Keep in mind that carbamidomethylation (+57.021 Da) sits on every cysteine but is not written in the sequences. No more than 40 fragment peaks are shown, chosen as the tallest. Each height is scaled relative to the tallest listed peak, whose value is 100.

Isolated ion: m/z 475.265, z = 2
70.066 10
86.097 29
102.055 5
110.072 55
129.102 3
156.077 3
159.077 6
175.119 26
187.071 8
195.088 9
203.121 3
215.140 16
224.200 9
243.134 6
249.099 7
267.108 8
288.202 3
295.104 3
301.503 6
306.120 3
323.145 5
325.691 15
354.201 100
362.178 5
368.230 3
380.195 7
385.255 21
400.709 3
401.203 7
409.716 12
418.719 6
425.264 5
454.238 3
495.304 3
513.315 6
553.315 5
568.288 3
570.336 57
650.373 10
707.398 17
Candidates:
1. LEHGQPIR 0.99
Modifications: none
Cleavages seen: 7 of 7
From protein: 2-oxoacid:ferredoxin oxidoreductase subunit beta (OGH68_21400, A0ABY6I9R9)
Assignments:
y6++ 354.201
y5 570.336
immonium H 110.072
immonium L/I 86.097
y1 175.119
y3 385.255
y6 707.398
a2 215.140
y7-H2O++ 409.716
immonium P 70.066
HG internal 195.088
EH internal 267.108
EH-H2O internal 249.099
b3 380.195
y4 513.315
b2 243.134
y7++ 418.719
y5-NH3 553.315
HGQ internal 323.145
b3-H2O 362.178
immonium E 102.055
y3-NH3 368.230
y4-H2O 495.304
y2 288.202

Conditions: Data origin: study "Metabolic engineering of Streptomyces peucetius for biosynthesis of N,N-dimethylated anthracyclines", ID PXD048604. Organism(s): Streptomyces peucetius subsp. caesius. Proteins were proteolysed with trypsin. Acquired on Q Exactive HF with HCD.